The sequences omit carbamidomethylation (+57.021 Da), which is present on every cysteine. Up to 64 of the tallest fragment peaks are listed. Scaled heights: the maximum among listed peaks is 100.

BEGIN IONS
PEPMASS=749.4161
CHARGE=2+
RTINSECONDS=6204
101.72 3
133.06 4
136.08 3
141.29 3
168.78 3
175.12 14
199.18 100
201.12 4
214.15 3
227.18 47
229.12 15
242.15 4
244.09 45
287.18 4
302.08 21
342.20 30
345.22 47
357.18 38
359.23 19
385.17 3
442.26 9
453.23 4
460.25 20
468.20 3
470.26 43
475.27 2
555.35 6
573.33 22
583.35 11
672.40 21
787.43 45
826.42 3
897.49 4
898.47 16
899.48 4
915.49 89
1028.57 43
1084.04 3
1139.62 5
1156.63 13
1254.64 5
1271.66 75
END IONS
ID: IIDQIQDVIDGIR
Confidence: firm
PTMs: none
Molecular formula: C65H112N18O22
Calculated monoisotopic mass: 1496.8199 Da
Mass error: -1.5 ppm
Intensity explained: 90%
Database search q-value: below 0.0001
Protein match: Thymidylate synthase (thyA, A0A3Q8C9I6)
Precursor neutral mass: 1496.818 Da
Peak annotations:
  199.18 a2
  915.49 y8
  1271.66 y11
  345.22 y3
  227.18 b2
  244.09 internal-DQ
  787.43 y7
  470.26 b4
  1028.57 y9
  357.18 internal-IDQ
  342.20 b3
  573.33 y5
  672.40 y6
  460.25 y4
  898.47 y8-NH3
  229.12 internal-ID
  175.12 y1
  1156.63 y10
  583.35 b5
  442.26 a4
  555.35 a5
  1254.64 y11-NH3
  201.12 internal-ID-CO
  242.15 internal-QI
  453.23 b4-NH3
  826.42 b7
  214.15 internal-QI-CO

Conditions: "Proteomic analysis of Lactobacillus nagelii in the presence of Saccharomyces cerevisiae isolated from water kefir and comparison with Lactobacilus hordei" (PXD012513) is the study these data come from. Peptides were generated by digestion with trypsin. Instrument and fragmentation method: Q Exactive HF, HCD.